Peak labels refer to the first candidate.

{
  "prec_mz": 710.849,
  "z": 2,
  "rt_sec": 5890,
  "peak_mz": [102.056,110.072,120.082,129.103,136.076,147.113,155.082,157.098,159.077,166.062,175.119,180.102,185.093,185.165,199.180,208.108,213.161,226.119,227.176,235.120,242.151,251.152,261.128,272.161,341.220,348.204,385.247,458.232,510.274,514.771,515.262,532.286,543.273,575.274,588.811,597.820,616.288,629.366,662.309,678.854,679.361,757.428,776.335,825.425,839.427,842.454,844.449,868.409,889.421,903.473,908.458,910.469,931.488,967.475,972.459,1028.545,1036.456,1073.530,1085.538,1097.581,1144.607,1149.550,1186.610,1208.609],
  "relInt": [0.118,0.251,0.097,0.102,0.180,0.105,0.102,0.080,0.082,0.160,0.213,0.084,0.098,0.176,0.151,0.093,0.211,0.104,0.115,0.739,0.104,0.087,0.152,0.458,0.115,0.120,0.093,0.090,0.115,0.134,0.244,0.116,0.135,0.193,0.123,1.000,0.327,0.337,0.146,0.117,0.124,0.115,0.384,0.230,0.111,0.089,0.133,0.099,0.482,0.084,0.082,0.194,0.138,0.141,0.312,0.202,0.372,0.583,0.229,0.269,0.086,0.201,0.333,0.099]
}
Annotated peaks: [(175.119, "y1"), (458.232, "y4"), (515.262, "y5"), (776.335, "y7"), (889.421, "y8"), (1036.456, "y9"), (1149.550, "y10"), (575.274, "y10++"), (159.077, "b2"), (272.161, "b3"), (385.247, "b4"), (532.286, "b5"), (825.425, "y8-CH4SO"), (972.459, "y9-CH4SO"), (1085.538, "y10-CH4SO"), (543.273, "y10-CH4SO++"), (678.854, "precursor-CH4SO++"), (102.056, "immonium E"), (679.361, "precursor-CH4SO++ 13C")]
Call: TGILM[Oxidation]LNM[Oxidation]GGPER
Estimated confidence: firm, 99%
Mods: oxidation on M5 and oxidation on M8
Formula: C58H101N17O20S2
Matched intensity: 33%
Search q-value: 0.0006
From protein: Ferrochelatase, mitochondrial (FECH, O42479)
Residues: 48-60
Precursor neutral mass: 1419.683 Da
Residues whose order the peaks leave open: T1-G2, N7-M8, G10-E12
Probable second peptide in the scan: GPAPPGTLLPPC[Carbamidomethyl]SR (2+, m/z 710.37): b2 155.082, b3 226.119, y5 616.288, y7 842.454, y10 1097.581

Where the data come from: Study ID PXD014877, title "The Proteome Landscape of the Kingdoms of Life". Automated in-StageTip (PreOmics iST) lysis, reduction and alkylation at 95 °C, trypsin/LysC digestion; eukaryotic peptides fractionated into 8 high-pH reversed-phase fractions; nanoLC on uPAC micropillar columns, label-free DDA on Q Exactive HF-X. Sample conditions: organism: Gallus gallus; fraction: high-pH fraction 7. Protease used: trypsin. Precursors were fragmented using HCD.